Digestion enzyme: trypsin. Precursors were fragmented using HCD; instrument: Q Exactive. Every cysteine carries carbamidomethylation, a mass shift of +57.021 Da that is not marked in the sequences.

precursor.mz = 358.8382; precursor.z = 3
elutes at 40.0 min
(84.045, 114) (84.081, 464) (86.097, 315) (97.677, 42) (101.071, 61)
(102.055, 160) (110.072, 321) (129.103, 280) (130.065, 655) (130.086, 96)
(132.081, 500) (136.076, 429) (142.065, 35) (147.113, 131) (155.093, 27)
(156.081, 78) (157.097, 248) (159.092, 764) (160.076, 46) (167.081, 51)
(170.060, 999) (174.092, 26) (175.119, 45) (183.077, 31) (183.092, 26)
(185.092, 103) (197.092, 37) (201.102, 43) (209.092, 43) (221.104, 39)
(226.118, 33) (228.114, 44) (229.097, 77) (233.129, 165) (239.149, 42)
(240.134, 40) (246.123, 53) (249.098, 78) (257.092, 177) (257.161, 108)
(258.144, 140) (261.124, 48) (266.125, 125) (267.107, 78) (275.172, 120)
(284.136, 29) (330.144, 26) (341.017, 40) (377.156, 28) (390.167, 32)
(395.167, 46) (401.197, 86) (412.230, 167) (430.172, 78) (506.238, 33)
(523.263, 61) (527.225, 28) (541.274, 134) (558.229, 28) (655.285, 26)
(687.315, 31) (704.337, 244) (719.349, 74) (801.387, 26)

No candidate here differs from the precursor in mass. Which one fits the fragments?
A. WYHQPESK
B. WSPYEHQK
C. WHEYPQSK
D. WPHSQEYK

(B)
Matched b and y fragment ions: 1 for A, 7 for B, 1 for C and 2 for D.

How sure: 99%
Ion assignments: y1 +K = 147.113; y2 +Q = 275.172; y3 +H = 412.230; y4 +E = 541.274; y5 +Y = 704.337; y6 +P = 801.387; y6(2+) = 401.197; y1-H2O = 129.103; y1-NH3 = 130.086; y2-H2O = 257.161; y2-NH3 = 258.144; y4-H2O = 523.263; y5-NH3 = 687.315; a2 = 246.123; internal EHQ-H2O = 377.156; internal PYE = 390.167; internal EHQ = 395.167; internal YEH = 430.172; internal PYEH = 527.225; internal YEHQ = 558.229; internal PYEHQ = 655.285; E-H2O immonium = 84.045; K-NH3 immonium = 84.081; Q immonium = 101.071; E immonium = 102.055; H immonium = 110.072; Y immonium = 136.076; W immonium = 159.092